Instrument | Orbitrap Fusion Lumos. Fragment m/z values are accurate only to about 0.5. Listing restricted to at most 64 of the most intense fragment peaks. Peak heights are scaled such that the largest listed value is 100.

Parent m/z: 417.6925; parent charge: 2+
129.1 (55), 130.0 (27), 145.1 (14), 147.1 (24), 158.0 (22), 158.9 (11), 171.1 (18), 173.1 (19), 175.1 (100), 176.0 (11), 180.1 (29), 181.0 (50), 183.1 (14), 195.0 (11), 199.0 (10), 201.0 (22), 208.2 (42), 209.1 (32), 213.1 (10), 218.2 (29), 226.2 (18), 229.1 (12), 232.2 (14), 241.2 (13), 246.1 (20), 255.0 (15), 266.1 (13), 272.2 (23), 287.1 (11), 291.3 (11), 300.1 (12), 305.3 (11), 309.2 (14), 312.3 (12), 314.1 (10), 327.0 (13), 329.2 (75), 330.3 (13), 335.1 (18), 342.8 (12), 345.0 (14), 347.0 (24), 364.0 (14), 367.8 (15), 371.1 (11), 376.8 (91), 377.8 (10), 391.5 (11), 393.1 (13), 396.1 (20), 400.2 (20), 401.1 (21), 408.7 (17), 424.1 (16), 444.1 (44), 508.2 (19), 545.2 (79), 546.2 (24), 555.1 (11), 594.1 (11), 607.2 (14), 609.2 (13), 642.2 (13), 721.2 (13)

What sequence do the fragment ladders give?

The precursor's neutral mass is 833.370 Da, given m/z 417.6925 and charge 2+.

In the y series, reading runs from the C-terminus and begins at water plus a proton (19.018):
y1 175.1: +156.1 = R
y2 246.1: +71.0 = A
y3 393.1: +147.0 = tentatively F, or M(+15.99)
y4 508.2: +115.1 = D
y5 609.2: +101.0 = T
From: last y ion; to: whole peptide (MH+); difference: 225.2 = maybe K/Q + P; order not shown

The b series is read from the N-terminus and starts from a proton (1.007):
b2 226.2: +225.2 = maybe K/Q + P; order not shown
b3 327.0: +100.8 = T

From these steps alone: <225.2>TD<147.0>AR.

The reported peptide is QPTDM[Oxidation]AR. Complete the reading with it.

Gap 225.2 -> QP (225.111)
Gap 147.0 -> M[Oxidation] (147.035)
Its calculated mass is 833.370 Da, and the precursor gives 833.370.

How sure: almost certain, 98%
Fragment annotation: 175.1 is y1, 208.2 is b2-H2O, 226.2 is b2, 246.1 is y2, 305.3 is y5 2+, 309.2 is b3-H2O, 327.0 is b3, 393.1 is y3, 408.7 is prec-H2O 2+, 424.1 is b4-H2O, 508.2 is y4, 609.2 is y5, 642.2 is b6-H2O